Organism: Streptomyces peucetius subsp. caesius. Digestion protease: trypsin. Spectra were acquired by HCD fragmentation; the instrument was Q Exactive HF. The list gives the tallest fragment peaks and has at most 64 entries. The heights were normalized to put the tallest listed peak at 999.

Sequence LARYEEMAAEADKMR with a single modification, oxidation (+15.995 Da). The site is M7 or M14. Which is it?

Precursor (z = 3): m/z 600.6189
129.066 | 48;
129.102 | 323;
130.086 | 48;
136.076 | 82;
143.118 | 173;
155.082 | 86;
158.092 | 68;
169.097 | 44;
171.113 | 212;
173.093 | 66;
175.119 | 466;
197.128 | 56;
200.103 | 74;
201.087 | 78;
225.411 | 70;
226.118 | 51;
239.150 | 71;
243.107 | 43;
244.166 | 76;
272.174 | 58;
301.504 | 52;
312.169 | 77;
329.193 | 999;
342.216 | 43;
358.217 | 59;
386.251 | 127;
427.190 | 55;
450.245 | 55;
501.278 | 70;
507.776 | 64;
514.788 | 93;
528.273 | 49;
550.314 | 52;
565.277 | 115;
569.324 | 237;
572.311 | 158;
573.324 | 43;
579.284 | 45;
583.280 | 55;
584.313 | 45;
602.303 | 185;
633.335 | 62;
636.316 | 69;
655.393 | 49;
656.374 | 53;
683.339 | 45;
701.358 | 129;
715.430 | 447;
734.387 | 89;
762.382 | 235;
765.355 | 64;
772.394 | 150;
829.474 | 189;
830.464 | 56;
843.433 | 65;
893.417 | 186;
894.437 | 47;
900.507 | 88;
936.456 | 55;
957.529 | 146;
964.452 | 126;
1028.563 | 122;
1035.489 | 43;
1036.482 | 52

The modification is placed on M14, which gives LARYEEMAAEADKM[+15.9949]R. Ion evidence (y4+ at 565.277, b7+ at 893.417 and b8+ at 964.452) fits M14, not M7.

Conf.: 0.99
Peak assignments: 136.076 [Imm-Y], 158.092 [y1-NH3+], 175.119 [y1+], 386.251 [y3-CH4SO+], 450.245 [y3+], 501.278 [y4-CH4SO+], 565.277 [y4+], 572.311 [y5-CH4SO+], 579.284 [prec-CH4SO+++], 633.335 [b5+], 636.316 [y5+], 701.358 [y6-CH4SO+], 734.387 [a6+], 762.382 [b6+], 765.355 [y6+], 772.394 [y7-CH4SO+], 843.433 [y8-CH4SO+], 893.417 [b7+], 936.456 [a8+], 964.452 [b8+], 1035.489 [b9+]